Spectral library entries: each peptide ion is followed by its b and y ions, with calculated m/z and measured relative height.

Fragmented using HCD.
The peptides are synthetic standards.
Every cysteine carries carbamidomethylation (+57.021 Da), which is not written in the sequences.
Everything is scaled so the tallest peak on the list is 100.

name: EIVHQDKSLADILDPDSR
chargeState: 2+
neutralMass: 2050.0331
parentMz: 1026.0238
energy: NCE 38
mz_array: [175.119, 243.134, 262.151, 474.231, 479.261, 607.320, 702.342, 722.347, 815.426, 855.426, 895.452, 930.453, 1001.490, 1114.574, 1121.595, 1201.606, 1236.622, 1329.701, 1444.728]
intensity_array: [9, 12, 89, 100, 9, 6, 2, 3, 15, 7, 2, 3, 7, 5, 2, 9, 7, 6, 2]
annotation: ["y1", "b2", "y2", "y4", "b4", "b5", "y6", "b6", "y7", "y15++", "b16++", "y8", "y9", "y10", "b10", "y11", "b11", "y12", "y13"]

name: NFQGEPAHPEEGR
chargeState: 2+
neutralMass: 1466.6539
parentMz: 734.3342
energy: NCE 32
mz_array: [175.119, 232.140, 262.119, 361.183, 390.177, 446.717, 447.199, 587.278, 603.779, 677.313, 724.337, 881.390, 892.427, 1021.470, 1078.491, 1206.550]
intensity_array: [11, 11, 9, 6, 10, 13, 8, 63, 7, 12, 14, 11, 100, 6, 38, 13]
annotation: ["y1", "y2", "b2", "y3", "b3", "y8++", "b4", "y5", "y11++", "y12++", "y6", "b8", "y8", "y9", "y10", "y11"]

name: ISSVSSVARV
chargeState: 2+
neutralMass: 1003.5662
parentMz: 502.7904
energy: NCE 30
mz_array: [118.086, 201.123, 274.187, 288.155, 345.224, 444.293, 474.256, 531.325, 618.357, 717.425, 804.457, 891.489]
intensity_array: [5, 29, 2, 9, 8, 12, 4, 47, 100, 21, 65, 61]
annotation: ["y1", "b2", "y2", "b3", "y3", "y4", "b5", "y5", "y6", "y7", "y8", "y9"]

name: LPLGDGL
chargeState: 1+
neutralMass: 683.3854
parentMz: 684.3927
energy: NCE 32
mz_array: [189.123, 211.144, 304.150, 324.228, 361.172, 381.250, 474.256, 496.277, 553.298, 571.309]
intensity_array: [4, 65, 2, 18, 6, 13, 10, 24, 17, 100]
annotation: ["y2", "b2", "y3", "b3", "y4", "b4", "y5", "b5", "b6", "y6"]

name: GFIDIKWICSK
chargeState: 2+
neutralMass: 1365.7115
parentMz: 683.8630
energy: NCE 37
mz_array: [147.113, 205.097, 234.145, 318.181, 394.175, 411.221, 433.208, 467.763, 507.260, 525.276, 546.292, 581.818, 655.352, 674.387, 693.339, 821.434, 860.466, 934.518, 973.551, 1049.545, 1162.629]
intensity_array: [18, 75, 33, 22, 100, 12, 40, 9, 54, 15, 9, 7, 2, 2, 80, 54, 9, 21, 3, 33, 9]
annotation: ["y1", "b2", "y2", "b3", "y3", "y6++", "b4", "y7++", "y4", "y8++", "b5", "y9++", "y10++", "b6", "y5", "y6", "b7", "y7", "b8", "y8", "y9"]

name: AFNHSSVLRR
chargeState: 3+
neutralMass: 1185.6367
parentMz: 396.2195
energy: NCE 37
mz_array: [175.119, 219.113, 222.656, 272.190, 315.706, 331.220, 359.222, 427.751, 444.304, 484.773, 558.307, 630.405, 717.437]
intensity_array: [100, 12, 1, 1, 12, 3, 53, 35, 5, 34, 7, 8, 16]
annotation: ["y1", "b2", "y3++", "y4++", "y5++", "y2", "y6++", "y7++", "y3", "y8++", "y9++", "y5", "y6"]